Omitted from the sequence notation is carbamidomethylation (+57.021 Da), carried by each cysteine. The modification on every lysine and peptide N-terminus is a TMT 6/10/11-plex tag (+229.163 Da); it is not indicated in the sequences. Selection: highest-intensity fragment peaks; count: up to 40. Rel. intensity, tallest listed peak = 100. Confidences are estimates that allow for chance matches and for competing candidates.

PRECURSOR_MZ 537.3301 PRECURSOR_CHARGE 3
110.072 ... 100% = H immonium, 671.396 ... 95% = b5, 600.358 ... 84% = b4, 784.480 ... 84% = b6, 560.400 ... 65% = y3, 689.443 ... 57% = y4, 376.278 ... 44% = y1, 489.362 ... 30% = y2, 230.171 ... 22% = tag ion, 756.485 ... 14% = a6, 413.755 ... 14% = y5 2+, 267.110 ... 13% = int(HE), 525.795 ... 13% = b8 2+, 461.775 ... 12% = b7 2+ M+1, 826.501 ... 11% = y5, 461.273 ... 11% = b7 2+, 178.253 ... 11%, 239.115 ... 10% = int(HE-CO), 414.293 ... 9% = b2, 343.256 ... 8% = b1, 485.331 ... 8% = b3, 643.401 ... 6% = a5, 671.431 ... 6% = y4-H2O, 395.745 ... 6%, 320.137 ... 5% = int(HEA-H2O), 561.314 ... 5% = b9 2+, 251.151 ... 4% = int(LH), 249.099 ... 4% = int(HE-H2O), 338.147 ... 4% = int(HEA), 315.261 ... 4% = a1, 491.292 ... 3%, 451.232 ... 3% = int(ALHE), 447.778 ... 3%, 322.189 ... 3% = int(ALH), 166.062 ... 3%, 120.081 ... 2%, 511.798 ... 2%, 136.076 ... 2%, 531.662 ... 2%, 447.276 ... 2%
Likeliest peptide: LAADALHEAIK
Probability correct: 99%
Lower-ranked matches: -
Modified residues: only the fixed ones; Formula: C67[13C]8H126N16[15N]2O20; Monoisotopic mass: 1608.9605 Da; Bonds covered: 10 of 10; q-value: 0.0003; Protein: FeS cluster assembly scaffold protein NifU (Dhaf_3580, B8FQR0); Taxon: Desulfitobacterium hafniense; Precursor neutral mass: 1608.968 Da; Order not fixed by the main ion series: none

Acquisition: Sample organism: Desulfitobacterium hafniense DCB-2. Conditions of this sample: strain: DCB-2; material: cells; extract: OFF-Gel peptide fraction; fraction: 04. The digestion used trypsin. Acquisition: HCD on Orbitrap Fusion Lumos.